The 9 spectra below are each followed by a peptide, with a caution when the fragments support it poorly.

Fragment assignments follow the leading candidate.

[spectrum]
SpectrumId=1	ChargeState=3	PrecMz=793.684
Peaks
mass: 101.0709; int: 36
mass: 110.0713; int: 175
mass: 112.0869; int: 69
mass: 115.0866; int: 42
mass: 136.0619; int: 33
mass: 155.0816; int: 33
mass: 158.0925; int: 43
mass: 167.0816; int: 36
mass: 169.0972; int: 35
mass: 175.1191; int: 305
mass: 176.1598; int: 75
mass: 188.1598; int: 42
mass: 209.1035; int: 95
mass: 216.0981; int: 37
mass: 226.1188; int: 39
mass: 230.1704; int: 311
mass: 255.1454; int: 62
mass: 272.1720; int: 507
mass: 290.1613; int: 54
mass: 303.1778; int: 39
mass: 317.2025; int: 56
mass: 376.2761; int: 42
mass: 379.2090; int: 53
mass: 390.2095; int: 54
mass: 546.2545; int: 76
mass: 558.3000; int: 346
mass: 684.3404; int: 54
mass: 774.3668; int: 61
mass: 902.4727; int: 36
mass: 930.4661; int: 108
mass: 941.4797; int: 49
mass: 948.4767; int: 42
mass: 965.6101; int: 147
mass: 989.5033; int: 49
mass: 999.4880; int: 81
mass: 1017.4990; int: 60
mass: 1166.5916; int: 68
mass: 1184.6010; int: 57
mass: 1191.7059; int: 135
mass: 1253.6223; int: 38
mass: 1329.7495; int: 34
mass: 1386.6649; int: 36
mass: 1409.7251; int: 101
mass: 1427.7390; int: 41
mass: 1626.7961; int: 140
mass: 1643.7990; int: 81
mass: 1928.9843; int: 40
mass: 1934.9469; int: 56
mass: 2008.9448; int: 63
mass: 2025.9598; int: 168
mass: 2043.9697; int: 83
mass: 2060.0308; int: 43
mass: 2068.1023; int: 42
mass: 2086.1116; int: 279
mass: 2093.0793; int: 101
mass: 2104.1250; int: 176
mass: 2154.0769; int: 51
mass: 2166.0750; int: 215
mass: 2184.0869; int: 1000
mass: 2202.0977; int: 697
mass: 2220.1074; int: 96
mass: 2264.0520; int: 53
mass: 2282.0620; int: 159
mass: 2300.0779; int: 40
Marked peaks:
mz,ion
175.1191,y(1) +R
303.1778,y(2) +Q
390.2095,y(3) +S
558.3000,y(5) +PA
317.2025,b(1) +[TMT6plex]-S
158.0925,y(1)-NH3
684.3404,y(7)-H3PO4
941.4797,y(10)-H3PO4
1166.5916,y(13)-H3PO4
1253.6223,y(14)-H3PO4
1409.7251,y(15)-H3PO4
546.2545,b(3)-H3PO4
774.3668,b(5)-H3PO4
930.4661,b(6)-H3PO4
1017.4990,b(7)-H3PO4
1386.6649,b(12)-H3PO4
216.0981,internal AGS
226.1188,internal PGA
101.0709,imm(Q)
112.0869,imm(R-NH3)
230.1704,whole tag
Top hit: [TMT6plex]-SC[Carbamidomethyl]S[Phospho]IDRSPGAGSLGS[Phospho]PASQR (85%)

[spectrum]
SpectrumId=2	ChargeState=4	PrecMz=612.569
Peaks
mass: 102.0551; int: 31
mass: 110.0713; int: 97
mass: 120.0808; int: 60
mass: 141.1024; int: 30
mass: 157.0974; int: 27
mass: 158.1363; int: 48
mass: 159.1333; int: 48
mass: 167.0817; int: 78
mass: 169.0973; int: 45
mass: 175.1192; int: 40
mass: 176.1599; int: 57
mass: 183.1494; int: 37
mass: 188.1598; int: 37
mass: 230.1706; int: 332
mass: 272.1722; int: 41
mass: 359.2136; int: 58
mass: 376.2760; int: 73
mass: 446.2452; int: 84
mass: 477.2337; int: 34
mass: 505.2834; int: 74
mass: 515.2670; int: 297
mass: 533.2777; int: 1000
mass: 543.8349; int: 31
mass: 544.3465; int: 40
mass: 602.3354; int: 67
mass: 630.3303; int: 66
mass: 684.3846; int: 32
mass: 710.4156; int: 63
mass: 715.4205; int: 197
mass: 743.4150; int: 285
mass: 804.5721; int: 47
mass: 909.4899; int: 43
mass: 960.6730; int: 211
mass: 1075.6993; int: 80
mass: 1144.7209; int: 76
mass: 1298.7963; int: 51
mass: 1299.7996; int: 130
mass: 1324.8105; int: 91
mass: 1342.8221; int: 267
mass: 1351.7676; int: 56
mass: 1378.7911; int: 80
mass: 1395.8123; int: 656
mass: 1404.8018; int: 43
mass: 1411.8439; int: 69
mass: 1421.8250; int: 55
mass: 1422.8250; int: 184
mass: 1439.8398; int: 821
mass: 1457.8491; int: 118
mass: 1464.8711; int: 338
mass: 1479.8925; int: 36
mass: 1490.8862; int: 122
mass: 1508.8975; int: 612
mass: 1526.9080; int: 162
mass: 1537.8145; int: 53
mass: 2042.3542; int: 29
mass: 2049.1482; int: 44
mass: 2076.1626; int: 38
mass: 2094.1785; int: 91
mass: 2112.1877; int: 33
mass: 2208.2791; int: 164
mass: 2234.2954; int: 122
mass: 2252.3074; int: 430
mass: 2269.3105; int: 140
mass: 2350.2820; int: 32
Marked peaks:
mz,ion
376.2760,y(1) +K[TMT6plex]
804.5721,y(3) +K[TMT6plex]A
960.6730,y(4) +R
1075.6993,y(5) +D
359.2136,b(1) +[TMT6plex]-E
446.2452,b(2) +S
533.2777,b(3) +S
630.3303,b(4) +P
743.4150,b(5) +I
1144.7209,y(6)-H3PO4
1342.8221,y(8)-H3PO4
515.2670,b(3)-H2O
909.4899,b(7)-H3PO4
505.2834,a(3)
602.3354,a(4)
715.4205,a(5)
102.0551,imm(E)
230.1706,whole tag
Top hit: [TMT6plex]-ESSPIPS[Phospho]PTS[Phospho]DRK[TMT6plex]AK[TMT6plex] (80%); or [TMT6plex]-ESSPIPS[Phospho]PT[Phospho]SDRK[TMT6plex]AK[TMT6plex] (15%)
The doubt is over which residue is modified.

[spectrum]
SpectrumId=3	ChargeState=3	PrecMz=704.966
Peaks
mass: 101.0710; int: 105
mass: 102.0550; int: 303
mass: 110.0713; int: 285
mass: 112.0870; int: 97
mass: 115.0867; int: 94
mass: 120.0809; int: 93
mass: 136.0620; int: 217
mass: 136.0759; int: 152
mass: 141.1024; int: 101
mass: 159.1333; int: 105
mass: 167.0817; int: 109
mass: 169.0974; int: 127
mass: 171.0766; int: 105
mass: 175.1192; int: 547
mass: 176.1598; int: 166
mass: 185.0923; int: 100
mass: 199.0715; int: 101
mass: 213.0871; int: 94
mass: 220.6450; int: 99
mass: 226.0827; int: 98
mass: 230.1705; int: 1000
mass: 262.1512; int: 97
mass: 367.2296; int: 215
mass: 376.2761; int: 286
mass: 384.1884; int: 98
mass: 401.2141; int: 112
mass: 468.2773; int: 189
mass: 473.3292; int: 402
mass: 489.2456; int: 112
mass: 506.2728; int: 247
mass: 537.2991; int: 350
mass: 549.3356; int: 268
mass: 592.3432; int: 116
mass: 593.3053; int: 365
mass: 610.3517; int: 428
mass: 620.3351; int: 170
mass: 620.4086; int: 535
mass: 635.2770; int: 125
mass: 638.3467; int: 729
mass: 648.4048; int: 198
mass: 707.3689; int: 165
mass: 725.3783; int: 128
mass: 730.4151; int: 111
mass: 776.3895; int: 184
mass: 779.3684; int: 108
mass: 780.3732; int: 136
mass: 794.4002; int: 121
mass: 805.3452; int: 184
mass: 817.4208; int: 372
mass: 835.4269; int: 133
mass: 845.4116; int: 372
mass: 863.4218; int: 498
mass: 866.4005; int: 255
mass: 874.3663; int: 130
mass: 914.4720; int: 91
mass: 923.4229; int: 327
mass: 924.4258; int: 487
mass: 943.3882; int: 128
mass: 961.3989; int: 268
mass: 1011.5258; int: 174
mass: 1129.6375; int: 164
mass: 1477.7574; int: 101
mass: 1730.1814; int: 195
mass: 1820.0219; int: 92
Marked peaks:
mz,ion
175.1192,y(1) +R
262.1512,y(2) +S
506.2728,y(4) +PF
593.3053,y(5) +S
779.3684,y(7) +GE
866.4005,y(8) +S
923.4229,y(9) +G
468.2773,b(2) +[TMT6plex]-TH
635.2770,b(3) +S[Phospho]
489.2456,y(4)-NH3
537.2991,b(3)-H3PO4
638.3467,b(4)-H3PO4
725.3783,b(5)-H3PO4
805.3452,b(5)-H2O
102.0550,imm(E)
110.0713,imm(H)
112.0870,imm(R-NH3)
120.0809,imm(F)
230.1705,whole tag
Top hit: [TMT6plex]-THS[Phospho]TSSS[Phospho]LGSGESPFSR (50%); or [TMT6plex]-THS[Phospho]TSS[Phospho]SLGSGESPFSR (40%)
The doubt is over which residue is modified.

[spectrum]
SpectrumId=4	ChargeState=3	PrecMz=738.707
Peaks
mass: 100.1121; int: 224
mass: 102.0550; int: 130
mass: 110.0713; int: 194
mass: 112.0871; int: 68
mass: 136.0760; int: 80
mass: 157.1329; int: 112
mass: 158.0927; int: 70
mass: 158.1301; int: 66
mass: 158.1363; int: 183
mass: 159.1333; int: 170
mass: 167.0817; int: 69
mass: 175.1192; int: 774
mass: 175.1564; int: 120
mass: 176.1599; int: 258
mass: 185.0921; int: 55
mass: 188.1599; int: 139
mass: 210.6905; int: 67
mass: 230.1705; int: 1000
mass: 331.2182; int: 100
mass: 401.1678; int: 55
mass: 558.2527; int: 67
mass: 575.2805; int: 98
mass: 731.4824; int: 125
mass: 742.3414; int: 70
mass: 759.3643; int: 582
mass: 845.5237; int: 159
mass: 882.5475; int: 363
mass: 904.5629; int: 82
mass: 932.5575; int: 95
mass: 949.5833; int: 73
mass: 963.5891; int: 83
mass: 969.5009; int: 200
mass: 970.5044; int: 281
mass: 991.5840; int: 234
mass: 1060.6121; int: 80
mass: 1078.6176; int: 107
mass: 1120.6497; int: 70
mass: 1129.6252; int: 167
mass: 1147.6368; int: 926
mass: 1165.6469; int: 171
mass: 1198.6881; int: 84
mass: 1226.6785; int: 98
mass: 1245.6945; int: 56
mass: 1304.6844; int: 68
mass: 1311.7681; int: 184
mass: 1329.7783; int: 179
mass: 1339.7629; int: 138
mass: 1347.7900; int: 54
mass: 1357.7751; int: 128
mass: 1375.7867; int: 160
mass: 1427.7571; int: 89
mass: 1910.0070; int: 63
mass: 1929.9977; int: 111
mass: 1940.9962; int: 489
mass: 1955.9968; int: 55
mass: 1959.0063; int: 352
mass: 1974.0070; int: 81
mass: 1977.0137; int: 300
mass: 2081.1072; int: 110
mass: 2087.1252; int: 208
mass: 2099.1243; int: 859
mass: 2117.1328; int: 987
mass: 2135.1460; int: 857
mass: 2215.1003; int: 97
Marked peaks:
mz,ion
175.1192,y(1) +R
575.2805,y(5)
759.3643,y(7) +PS
969.5009,y(9) +PI
331.2182,b(1) +[TMT6plex]-T
991.5840,b(5)
1078.6176,b(6) +S
158.0927,y(1)-NH3
558.2527,y(5)-NH3
742.3414,y(7)-NH3
1060.6121,b(6)-H2O
1147.6368,b(7)-H3PO4
1357.7751,b(9)-H3PO4
963.5891,a(5)
401.1678,internal PTSD
102.0550,imm(E)
112.0871,imm(R-NH3)
230.1705,whole tag
Top hit: [TMT6plex]-TSSK[TMT6plex]ESS[Phospho]PIPSPTSDR (90%)

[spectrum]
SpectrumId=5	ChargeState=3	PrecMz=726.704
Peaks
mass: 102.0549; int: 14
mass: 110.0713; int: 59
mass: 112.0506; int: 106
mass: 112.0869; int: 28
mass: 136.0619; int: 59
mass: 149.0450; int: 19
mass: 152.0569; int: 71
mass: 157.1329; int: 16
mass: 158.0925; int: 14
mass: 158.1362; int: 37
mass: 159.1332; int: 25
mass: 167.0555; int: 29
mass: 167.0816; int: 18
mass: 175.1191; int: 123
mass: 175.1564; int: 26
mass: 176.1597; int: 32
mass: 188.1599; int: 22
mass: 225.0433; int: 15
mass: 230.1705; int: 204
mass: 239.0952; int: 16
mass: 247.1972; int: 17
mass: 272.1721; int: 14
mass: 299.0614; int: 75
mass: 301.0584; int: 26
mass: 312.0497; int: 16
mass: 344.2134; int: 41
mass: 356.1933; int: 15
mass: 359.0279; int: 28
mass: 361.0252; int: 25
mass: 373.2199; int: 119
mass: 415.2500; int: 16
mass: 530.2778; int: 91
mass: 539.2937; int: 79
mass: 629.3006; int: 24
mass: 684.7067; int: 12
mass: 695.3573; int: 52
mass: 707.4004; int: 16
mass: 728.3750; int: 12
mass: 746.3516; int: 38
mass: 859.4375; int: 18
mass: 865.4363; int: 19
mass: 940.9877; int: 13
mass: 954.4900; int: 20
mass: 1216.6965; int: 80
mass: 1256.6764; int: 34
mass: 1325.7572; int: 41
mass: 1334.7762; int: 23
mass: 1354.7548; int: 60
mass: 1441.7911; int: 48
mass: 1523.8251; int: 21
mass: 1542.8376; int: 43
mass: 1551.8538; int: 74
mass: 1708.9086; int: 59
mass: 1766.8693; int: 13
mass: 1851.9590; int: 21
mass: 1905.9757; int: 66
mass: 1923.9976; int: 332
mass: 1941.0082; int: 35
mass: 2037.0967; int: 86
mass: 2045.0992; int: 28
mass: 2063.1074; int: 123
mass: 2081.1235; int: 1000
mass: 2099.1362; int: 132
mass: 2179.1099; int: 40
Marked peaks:
mz,ion
175.1191,y(1) +R
373.2199,y(3) +PT
344.2134,b(1) +[TMT6plex]-N
415.2500,b(2) +A
530.2778,b(3) +D
746.3516,b(5) +SE
859.4375,b(6) +I
1216.6965,b(7) +K[TMT6plex]
158.0925,y(1)-NH3
356.1933,y(3)-NH3
539.2937,y(5)-H3PO4
1334.7762,y(10)-H3PO4
1523.8251,b(10)-H2O
102.0549,imm(E)
110.0713,imm(H)
112.0869,imm(R-NH3)
230.1705,whole tag
Top hit: [TMT6plex]-NADSEIK[TMT6plex]HSTPS[Phospho]PTR (65%); or [TMT6plex]-NADSEIK[TMT6plex]HST[Phospho]PSPTR (20%); or [TMT6plex]-NADSEIK[TMT6plex]HS[Phospho]TPSPTR (10%)
The doubt is over which residue is modified.

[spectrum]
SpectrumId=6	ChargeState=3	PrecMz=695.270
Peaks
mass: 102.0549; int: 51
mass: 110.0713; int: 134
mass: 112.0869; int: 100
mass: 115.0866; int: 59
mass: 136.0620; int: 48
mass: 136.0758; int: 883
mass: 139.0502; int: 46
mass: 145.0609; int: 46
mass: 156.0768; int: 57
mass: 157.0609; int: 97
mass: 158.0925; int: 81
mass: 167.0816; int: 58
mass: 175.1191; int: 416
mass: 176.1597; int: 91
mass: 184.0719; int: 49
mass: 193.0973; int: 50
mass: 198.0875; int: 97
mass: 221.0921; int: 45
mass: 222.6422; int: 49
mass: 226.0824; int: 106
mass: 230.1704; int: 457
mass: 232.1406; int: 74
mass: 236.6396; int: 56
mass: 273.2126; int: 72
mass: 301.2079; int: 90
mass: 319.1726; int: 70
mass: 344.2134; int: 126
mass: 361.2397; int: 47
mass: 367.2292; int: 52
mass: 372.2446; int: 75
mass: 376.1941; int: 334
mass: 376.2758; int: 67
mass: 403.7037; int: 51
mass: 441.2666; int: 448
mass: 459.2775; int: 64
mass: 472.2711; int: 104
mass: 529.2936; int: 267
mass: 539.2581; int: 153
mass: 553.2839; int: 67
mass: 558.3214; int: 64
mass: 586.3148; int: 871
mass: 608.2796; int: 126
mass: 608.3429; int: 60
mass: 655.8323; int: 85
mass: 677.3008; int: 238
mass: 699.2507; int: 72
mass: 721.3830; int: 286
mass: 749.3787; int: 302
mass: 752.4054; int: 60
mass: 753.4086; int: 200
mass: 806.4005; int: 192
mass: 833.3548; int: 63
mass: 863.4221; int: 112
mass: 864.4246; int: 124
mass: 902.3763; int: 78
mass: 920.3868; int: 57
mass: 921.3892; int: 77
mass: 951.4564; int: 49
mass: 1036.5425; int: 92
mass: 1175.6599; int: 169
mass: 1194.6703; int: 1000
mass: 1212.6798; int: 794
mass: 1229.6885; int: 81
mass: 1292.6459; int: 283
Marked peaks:
mz,ion
175.1191,y(1) +R
232.1406,y(2) +G
319.1726,y(3) +S
376.1941,y(4) +G
539.2581,y(5) +Y
344.2134,b(1) +[TMT6plex]-N
472.2711,b(2) +Q
529.2936,b(3) +G
586.3148,b(4) +G
749.3787,b(5) +Y
806.4005,b(6) +G
863.4221,b(7) +G
158.0925,y(1)-NH3
608.2796,y(6)-H3PO4
558.3214,a(4)
721.3830,a(5)
112.0869,imm(R-NH3)
136.0758,imm(Y)
230.1704,whole tag
864.4246,b(7) isotope
Top hit: [TMT6plex]-NQGGYGGSSSSS[Phospho]S[Phospho]YGSGR (35%); or [TMT6plex]-NQGGYGGSSSS[Phospho]SS[Phospho]YGSGR (20%); or [TMT6plex]-NQGGYGGSSS[Phospho]SSS[Phospho]YGSGR (15%); or [TMT6plex]-NQGGYGGSS[Phospho]SSSS[Phospho]YGSGR (10%)
The doubt is over which residue is modified.

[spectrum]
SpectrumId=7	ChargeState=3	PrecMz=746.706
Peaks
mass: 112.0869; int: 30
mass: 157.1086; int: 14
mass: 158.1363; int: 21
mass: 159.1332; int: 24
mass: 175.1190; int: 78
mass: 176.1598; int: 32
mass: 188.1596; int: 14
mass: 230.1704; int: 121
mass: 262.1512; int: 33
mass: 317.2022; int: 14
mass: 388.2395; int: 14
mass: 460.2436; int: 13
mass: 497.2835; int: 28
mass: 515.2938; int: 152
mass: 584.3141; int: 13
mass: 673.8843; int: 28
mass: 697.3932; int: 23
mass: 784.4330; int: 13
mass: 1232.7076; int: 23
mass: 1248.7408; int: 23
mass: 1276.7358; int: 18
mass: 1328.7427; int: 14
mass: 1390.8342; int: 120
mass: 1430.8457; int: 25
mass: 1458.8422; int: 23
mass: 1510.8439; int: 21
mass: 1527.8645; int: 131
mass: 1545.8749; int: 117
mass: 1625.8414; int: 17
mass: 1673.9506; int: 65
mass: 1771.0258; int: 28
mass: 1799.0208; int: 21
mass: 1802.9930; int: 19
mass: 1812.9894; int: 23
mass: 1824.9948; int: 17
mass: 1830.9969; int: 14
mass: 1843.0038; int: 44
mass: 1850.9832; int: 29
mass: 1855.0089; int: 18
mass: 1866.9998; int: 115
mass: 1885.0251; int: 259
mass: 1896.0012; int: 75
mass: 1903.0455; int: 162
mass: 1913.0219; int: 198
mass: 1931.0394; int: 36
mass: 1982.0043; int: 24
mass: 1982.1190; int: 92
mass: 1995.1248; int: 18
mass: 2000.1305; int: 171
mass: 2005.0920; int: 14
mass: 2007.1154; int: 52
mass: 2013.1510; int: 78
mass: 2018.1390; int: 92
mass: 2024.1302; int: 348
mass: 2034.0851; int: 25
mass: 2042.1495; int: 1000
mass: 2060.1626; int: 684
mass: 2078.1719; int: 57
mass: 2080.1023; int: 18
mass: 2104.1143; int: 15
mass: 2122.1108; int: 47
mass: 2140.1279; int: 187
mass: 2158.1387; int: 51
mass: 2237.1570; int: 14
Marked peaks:
mz,ion
175.1190,y(1) +R
262.1512,y(2) +S
515.2938,y(5) +PGV
317.2022,b(1) +[TMT6plex]-S
388.2395,b(2) +A
460.2436,b(7)^2
1276.7358,b(8) +K[TMT6plex]
157.1086,y(1)-H2O
497.2835,y(5)-H2O
584.3141,y(6)-H3PO4
697.3932,y(7)-H3PO4
1458.8422,b(10)-H3PO4
1625.8414,b(11)-H3PO4
1248.7408,a(8)
112.0869,imm(R-NH3)
230.1704,whole tag
Top hit: [TMT6plex]-SASSNSRK[TMT6plex]S[Phospho]LS[Phospho]PGVSR (35%); or [TMT6plex]-SAS[Phospho]SNSRK[TMT6plex]SLS[Phospho]PGVSR (25%); or [TMT6plex]-SASS[Phospho]NSRK[TMT6plex]SLS[Phospho]PGVSR (15%); or [TMT6plex]-SASSNS[Phospho]RK[TMT6plex]SLS[Phospho]PGVSR (15%)
The doubt is over which residue is modified.

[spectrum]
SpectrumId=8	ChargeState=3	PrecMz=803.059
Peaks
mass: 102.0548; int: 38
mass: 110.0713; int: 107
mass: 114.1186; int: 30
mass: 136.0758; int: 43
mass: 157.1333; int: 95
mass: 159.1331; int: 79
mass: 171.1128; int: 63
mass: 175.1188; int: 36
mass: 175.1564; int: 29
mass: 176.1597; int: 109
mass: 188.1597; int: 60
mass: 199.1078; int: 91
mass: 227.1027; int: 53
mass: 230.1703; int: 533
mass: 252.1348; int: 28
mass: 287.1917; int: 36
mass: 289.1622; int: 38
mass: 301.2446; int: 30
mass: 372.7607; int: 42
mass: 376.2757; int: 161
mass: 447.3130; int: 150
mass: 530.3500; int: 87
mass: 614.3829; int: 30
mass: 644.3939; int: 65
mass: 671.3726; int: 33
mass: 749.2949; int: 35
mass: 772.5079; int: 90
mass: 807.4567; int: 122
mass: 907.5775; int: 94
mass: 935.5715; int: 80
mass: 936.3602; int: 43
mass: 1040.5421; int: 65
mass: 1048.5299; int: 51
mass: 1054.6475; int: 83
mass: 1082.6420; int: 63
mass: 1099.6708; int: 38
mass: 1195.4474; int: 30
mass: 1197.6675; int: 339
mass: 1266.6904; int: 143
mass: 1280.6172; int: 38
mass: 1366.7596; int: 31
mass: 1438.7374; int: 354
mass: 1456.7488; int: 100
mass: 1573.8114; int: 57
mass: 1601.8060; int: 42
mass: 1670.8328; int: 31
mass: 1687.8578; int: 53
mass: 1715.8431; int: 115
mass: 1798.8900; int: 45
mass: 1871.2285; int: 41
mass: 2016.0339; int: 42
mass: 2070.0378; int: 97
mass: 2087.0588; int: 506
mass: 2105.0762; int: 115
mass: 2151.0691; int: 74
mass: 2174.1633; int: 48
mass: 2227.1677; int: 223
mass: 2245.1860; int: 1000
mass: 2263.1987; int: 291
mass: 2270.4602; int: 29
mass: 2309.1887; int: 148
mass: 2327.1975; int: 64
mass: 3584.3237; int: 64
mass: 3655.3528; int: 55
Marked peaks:
mz,ion
376.2757,y(1) +K[TMT6plex]
447.3130,y(2) +A
287.1917,b(1) +[TMT6plex]-G
772.5079,b(3) +QK[TMT6plex]
935.5715,b(4) +Y
1082.6420,b(5) +F
1197.6675,b(6) +D
530.3500,y(3)-CH4SO
289.1622,y(3)-NH3^2
644.3939,y(4)-CH4SO
807.4567,y(5)-CH4SO
1266.6904,b(7)-H3PO4
1438.7374,b(9)-H3PO4
1601.8060,b(10)-H3PO4
1715.8431,b(11)-H3PO4
907.5775,a(4)
1054.6475,a(5)
136.0758,imm(Y)
230.1703,whole tag
Top hit: [TMT6plex]-GQK[TMT6plex]YFDS[Phospho]GDYNM[Oxidation]AK[TMT6plex] (75%); or [TMT6plex]-GQK[TMT6plex]YFDSGDY[Phospho]NM[Oxidation]AK[TMT6plex] (20%)
The doubt is over which residue is modified.

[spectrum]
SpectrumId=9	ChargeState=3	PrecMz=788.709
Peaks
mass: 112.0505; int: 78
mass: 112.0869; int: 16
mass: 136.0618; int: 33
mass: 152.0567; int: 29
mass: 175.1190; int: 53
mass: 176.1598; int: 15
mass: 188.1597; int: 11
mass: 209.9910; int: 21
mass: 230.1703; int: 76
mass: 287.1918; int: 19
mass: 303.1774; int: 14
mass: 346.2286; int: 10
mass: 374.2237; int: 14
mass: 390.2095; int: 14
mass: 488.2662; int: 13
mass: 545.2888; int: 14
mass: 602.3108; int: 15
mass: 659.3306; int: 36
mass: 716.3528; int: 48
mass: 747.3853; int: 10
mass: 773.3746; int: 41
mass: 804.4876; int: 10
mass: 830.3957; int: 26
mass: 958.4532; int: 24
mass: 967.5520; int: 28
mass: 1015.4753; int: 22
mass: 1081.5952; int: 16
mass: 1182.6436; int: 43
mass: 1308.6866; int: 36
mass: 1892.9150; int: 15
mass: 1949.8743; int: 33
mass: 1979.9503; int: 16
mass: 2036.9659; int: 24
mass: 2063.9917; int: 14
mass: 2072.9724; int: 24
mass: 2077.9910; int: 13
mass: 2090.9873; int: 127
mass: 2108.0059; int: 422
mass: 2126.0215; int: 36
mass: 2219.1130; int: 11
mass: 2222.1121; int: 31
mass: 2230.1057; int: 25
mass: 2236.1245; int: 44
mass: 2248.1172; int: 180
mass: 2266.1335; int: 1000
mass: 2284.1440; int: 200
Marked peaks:
mz,ion
175.1190,y(1) +R
303.1774,y(2) +Q
390.2095,y(3) +S
804.4876,y(5) +GK[TMT6plex]
967.5520,y(6) +Y
1081.5952,y(7) +N
1182.6436,y(8) +T
287.1918,b(1) +[TMT6plex]-G
374.2237,b(2) +S
488.2662,b(4) +GG
545.2888,b(5) +G
602.3108,b(6) +G
659.3306,b(7) +G
716.3528,b(8) +G
773.3746,b(9) +G
830.3957,b(10) +G
958.4532,b(11) +Q
1015.4753,b(12) +G
1308.6866,y(10)-H3PO4
747.3853,y(12)-H3PO4^2
1892.9150,y(19)-H3PO4
1979.9503,y(20)-H3PO4
346.2286,a(2)
112.0869,imm(R-NH3)
230.1703,whole tag
Top hit: [TMT6plex]-GSGGGGGGGGQGS[Phospho]TNYGK[TMT6plex]SQR (95%)

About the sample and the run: Material from Homo sapiens was analysed. Enzyme used for proteolysis: trypsin. Mass spectrometer used: Q Exactive HF-X. Fragments with a clear isotope pattern were recalculated as singly charged ions.